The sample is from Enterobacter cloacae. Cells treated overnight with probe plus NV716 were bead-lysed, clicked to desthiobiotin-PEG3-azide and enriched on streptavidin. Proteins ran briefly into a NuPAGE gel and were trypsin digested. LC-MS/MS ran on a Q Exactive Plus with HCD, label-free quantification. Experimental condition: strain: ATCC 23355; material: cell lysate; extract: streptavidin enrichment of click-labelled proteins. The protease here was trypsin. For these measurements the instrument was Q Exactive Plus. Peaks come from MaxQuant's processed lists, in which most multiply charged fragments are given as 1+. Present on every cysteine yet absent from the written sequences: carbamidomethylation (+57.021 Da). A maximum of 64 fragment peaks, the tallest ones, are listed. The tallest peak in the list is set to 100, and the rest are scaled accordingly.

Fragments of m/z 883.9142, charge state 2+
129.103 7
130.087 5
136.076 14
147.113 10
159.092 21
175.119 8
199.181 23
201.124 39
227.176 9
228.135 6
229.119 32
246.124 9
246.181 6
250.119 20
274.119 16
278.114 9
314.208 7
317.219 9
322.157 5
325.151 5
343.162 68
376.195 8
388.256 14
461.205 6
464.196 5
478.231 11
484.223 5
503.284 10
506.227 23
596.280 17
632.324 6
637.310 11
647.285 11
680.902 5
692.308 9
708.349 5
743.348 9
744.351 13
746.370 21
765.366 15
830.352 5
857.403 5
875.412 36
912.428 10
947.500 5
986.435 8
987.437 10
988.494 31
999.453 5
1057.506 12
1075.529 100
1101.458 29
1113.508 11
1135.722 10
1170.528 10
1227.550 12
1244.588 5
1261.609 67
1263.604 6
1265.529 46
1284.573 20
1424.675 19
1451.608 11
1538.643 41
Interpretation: DLNYWSLENEDAAVK (0.99)
Modified residues: none
Chemical formula: C78H115N19O28
Monoisotopic mass: 1765.8159 Da
Precursor error: -1.2 ppm
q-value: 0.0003
Taxon: Enterobacter cloacae
Measured neutral mass: 1765.814 Da
Annotation: y1-H2O = 129.103, y1-NH3 = 130.087, immonium Y = 136.076, y1 = 147.113, immonium W = 159.092, a2 = 201.124, int LN = 228.135, b2 = 229.119, int WS-CO = 246.124, y2 = 246.181, int NY-CO = 250.119, int WS = 274.119, int NY = 278.114, y3 = 317.219, b3-H2O = 325.151, b3 = 343.162, y4 = 388.256, int NYW = 464.196, a4 = 478.231, y5 = 503.284, b4 = 506.227, y6 = 632.324, b5 = 692.308, y7 = 746.370, y8-H2O = 857.403, y8 = 875.412, y9 = 988.494, y10 = 1075.529, y11-NH3 = 1244.588, y11 = 1261.609, y12 = 1424.675